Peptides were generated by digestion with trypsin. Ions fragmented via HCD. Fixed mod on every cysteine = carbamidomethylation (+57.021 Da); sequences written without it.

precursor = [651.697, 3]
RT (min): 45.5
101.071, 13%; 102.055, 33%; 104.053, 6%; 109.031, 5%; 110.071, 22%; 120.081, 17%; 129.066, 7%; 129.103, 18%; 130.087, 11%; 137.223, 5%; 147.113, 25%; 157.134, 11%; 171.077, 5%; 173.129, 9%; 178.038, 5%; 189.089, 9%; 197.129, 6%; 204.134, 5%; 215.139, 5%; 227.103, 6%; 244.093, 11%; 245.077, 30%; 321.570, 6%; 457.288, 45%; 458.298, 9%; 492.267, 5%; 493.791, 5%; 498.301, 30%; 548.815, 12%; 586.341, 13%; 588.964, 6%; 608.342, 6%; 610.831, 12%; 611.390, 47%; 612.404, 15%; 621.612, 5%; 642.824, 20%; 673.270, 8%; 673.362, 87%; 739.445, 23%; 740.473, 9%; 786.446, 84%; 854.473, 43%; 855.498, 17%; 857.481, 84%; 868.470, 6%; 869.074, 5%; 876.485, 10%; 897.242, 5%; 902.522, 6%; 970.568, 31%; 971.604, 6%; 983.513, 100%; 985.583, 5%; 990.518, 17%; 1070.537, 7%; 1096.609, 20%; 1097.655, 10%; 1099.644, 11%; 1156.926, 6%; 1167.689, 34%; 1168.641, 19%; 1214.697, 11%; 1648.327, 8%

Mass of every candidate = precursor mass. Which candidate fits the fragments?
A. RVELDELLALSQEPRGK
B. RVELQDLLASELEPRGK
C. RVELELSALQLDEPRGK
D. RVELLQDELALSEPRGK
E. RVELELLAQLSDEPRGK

It's D: RVELLQDELALSEPRGK. Matched b and y ions per candidate: 5 for A, 6 for B, 5 for C, 15 for D and 5 for E.

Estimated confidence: confident
Fragment ions: [(101.071, "imm Q"), (102.055, "imm E"), (120.081, "b2-NH3²⁺"), (129.103, "y1-H2O"), (130.087, "y1-NH3"), (147.113, "y1"), (204.134, "y2"), (227.103, "internal-EP"), (244.093, "internal-QD"), (245.077, "internal-DE"), (457.288, "y4"), (492.267, "b8²⁺"), (498.301, "b4"), (586.341, "y5"), (611.390, "b5"), (673.362, "y6"), (739.445, "b6"), (786.446, "y7"), (854.473, "b7"), (857.481, "y8"), (970.568, "y9"), (983.513, "b8"), (1096.609, "b9")]